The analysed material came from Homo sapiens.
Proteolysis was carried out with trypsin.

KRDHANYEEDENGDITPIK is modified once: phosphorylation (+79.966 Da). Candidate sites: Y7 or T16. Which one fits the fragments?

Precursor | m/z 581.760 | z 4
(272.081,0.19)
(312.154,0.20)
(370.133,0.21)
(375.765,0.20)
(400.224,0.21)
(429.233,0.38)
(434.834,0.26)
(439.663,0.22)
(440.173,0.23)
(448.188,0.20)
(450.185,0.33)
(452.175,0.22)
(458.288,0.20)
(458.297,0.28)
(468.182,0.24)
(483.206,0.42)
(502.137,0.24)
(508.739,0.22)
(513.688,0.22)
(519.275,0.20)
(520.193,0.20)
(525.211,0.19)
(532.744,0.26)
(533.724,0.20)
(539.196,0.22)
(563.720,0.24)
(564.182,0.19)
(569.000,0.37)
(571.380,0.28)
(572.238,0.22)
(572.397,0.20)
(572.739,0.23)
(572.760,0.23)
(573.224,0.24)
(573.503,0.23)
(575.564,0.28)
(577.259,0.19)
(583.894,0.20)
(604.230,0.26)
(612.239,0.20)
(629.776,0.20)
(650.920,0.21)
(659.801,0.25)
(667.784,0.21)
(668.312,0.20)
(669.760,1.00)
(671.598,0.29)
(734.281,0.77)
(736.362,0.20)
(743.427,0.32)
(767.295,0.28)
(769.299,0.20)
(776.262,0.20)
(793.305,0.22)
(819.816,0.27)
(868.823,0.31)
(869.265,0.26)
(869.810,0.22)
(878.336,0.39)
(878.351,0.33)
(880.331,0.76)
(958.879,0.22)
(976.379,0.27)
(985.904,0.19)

Evidence: b7²⁺ at 483.206, b10²⁺ at 669.760 and b11²⁺ at 734.281. Fits Y7. Does not fit T16. Y7 is the modified position, so the peptide reads KRDHANY(ph)EEDENGDITPIK.

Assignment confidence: high
Peak assignments: b3 = 400.224; y8²⁺ = 429.233; y4 = 458.297; b7²⁺ = 483.206; b4-H2O = 519.275; y5 = 571.380; precursor-H2O⁴⁺ = 577.259; b9²⁺ = 612.239; b10²⁺ = 669.760; b11²⁺ = 734.281; y7 = 743.427; y13-NH3²⁺ = 793.305; b13²⁺ = 819.816; b14-NH3²⁺ = 868.823